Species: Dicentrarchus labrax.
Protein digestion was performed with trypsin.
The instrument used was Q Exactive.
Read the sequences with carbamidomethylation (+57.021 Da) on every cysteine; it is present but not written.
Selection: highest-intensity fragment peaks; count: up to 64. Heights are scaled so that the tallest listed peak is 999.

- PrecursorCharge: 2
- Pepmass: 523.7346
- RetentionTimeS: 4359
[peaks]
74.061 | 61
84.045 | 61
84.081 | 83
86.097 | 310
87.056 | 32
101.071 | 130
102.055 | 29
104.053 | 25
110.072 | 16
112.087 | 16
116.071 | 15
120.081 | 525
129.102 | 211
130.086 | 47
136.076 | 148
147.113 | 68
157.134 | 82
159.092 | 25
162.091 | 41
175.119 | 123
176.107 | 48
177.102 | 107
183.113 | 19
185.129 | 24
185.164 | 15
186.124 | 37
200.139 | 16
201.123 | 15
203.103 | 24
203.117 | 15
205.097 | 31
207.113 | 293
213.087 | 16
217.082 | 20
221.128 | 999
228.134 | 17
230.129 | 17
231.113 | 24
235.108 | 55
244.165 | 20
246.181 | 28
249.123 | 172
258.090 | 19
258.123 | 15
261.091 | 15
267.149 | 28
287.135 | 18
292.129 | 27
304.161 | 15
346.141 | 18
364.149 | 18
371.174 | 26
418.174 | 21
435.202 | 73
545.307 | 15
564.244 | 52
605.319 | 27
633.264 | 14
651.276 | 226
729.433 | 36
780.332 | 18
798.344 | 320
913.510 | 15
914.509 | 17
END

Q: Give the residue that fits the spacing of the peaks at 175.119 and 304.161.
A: Taking the difference yields 129.042, in agreement with glutamate (E), residue mass 129.043.

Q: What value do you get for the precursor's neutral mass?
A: Computed: 1045.455 Da. Method: (m/z − 1.00728) × 2.

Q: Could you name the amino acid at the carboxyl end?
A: R = arginine.

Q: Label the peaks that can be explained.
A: {"175.12": "y1", "304.16": "y2", "435.20": "y3", "564.24": "y4", "651.28": "y5", "798.34": "y6", "249.12": "b2", "287.14": "y2-NH3", "418.17": "y3-NH3", "633.26": "y5-H2O", "780.33": "y6-H2O", "231.11": "b2-H2O", "74.06": "a1", "221.13": "a2", "207.11": "int. FS-CO", "217.08": "int. SE", "235.11": "int. FS", "261.09": "int. EM", "346.14": "int. FSE-H2O", "364.15": "int. FSE", "84.05": "imm E-H2O", "102.06": "imm E", "104.05": "imm M", "112.09": "imm R-NH3", "120.08": "imm F"}

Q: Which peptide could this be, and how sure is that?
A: TFFSEMER
Posterior probability: 99%